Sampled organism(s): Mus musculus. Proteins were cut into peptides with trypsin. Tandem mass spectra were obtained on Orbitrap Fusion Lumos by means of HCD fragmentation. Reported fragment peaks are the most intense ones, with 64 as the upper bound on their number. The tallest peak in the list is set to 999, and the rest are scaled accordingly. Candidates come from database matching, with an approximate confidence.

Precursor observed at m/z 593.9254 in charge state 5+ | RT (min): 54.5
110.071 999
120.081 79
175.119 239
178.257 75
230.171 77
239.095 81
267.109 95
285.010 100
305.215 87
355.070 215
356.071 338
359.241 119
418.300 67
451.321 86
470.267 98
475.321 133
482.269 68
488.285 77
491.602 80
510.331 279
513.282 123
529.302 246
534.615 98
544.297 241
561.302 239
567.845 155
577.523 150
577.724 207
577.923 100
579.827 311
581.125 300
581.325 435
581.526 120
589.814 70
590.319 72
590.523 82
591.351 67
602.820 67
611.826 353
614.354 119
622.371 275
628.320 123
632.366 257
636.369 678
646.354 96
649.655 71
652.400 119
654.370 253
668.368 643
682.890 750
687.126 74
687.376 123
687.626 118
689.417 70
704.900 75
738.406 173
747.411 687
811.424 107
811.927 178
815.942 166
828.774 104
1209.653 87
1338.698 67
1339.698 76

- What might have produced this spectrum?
  * (+304.21)-LGLM(+15.99)RDDTLHETEDVK(+304.21)EAIR [confident]

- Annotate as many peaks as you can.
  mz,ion
110.071,Imm-H
175.119,y(1)+
267.109,internal-HE
305.215,whole tag
359.241,y(3)+
418.300,b(1)+
475.321,b(2)+
488.285,y(4)+
491.602,b(10)+++
510.331,y(6)++
534.615,b(11)+++
544.297,y(11)+++
561.302,b(7)++
567.845,y(7)++
581.125,prec-CH4SO^5
581.325,prec-CH4SO^5 iso1
581.526,prec-CH4SO^5 iso2
590.319,prec-H2O^5
590.523,prec-NH3^5
602.820,b(8)-H2O++
611.826,b(8)++
632.366,y(8)++
649.655,b(14)+++
668.368,b(9)++
682.890,y(9)++
738.406,y(10)-H2O++
747.411,y(10)++
815.942,y(11)++
1339.698,b(18)++

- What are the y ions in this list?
  y1, y3, y4, y6, y7, y8, y9, y10 and y11.

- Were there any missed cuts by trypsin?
  2 missed: after R5 and K16.

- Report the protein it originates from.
  Cytochrome b-c1 complex subunit 7 (Uqcrb, Q9D855), residues 30 to 49.

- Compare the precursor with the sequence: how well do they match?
  The m/z should be 593.9240 in theory, so the error is +2.4 ppm.